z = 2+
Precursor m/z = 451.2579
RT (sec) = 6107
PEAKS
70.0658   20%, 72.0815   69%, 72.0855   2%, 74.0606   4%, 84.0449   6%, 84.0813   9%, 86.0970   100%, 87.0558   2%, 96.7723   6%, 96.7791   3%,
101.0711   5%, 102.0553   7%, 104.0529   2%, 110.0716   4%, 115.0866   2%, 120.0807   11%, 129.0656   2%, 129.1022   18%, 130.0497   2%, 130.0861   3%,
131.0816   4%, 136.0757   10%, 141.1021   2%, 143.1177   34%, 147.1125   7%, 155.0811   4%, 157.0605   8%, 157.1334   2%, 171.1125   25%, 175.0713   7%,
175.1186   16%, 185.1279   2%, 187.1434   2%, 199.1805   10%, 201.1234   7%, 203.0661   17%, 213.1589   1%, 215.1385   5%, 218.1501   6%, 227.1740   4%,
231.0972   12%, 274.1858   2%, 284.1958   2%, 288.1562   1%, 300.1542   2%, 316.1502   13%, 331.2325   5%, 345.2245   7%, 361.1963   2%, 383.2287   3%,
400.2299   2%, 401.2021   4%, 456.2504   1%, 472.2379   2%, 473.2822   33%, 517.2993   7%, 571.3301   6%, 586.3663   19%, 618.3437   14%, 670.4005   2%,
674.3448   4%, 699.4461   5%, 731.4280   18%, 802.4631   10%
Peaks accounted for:
y1 175.1186
y2 274.1858
y3 345.2245
y4 473.2822
y5 586.3663
y6 699.4461
b2 203.0661
b3 316.1502
a2 175.0713
a3 288.1562
int. AV-CO 143.1177
int. AV 171.1125
int. LI-CO 199.1805
int. LI 227.1740
imm V 72.0815
imm Q-NH3 84.0449
imm L/I 86.0970
imm Q 101.0711
Proposed sequence: SDLIQAVR
Confidence: very strong
Next best: none in contention
PTMs: none | Molecular formula: C38H68N12O13 | Calculated monoisotopic mass: 900.5029 Da | Backbone bonds with an ion: 6 of 7 | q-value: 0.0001 | Observed mass: 900.501 Da

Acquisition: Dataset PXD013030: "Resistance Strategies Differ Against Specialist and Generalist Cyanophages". Conditions of this sample: organism: Synechococcus; treatment: cyanophage infection. Protease: trypsin. Setup: Q Exactive, HCD.